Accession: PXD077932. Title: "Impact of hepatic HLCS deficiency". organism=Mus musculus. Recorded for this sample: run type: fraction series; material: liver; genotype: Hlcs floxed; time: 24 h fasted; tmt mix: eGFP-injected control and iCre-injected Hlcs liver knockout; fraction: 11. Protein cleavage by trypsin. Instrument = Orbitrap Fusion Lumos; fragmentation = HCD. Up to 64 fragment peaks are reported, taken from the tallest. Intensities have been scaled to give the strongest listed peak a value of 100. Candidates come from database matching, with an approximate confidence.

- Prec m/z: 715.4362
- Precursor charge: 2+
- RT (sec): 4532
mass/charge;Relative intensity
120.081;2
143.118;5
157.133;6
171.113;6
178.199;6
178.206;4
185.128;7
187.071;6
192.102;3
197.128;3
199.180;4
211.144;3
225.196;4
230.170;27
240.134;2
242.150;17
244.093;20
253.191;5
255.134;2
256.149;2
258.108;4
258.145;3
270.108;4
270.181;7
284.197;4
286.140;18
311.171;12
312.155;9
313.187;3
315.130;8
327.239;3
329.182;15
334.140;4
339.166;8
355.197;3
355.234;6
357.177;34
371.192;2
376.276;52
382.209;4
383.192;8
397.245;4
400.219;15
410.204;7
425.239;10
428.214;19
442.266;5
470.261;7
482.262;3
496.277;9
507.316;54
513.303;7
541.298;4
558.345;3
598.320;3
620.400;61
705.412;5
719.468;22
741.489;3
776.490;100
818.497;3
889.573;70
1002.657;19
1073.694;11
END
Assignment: ADGLAILGVLMK[TMT6plex], probability 99%
Mods: a TMT 6/10/11-plex tag on K12 | Elemental formula: C62[13C]4H117N14[15N]O17S | Calculated monoisotopic mass: 1428.8577 Da | Error: +0.1 ppm | Share of listed intensity explained: 79% | Bond coverage: 10 of 11 | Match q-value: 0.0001
Peak identities: int. GL-CO = 143.12; int. LA-CO = 157.13; int. GL = 171.11; int. LA = 185.13; b2 = 187.07; cleaved tag = 230.17; int. GLA = 242.15; b3 = 244.09; int. LGV = 270.18; int. ILG = 284.20; int. DGL = 286.14; a4 = 329.18; b4-H2O = 339.17; int. GLAI = 355.23; b4 = 357.18; y1 = 376.28; a5 = 400.22; b5-H2O = 410.20; b5 = 428.21; y2 = 507.32; a6 = 513.30; b6 = 541.30; y3 = 620.40; y4 = 719.47; y5 = 776.49; y6 = 889.57; y7 = 1002.66; y8 = 1073.69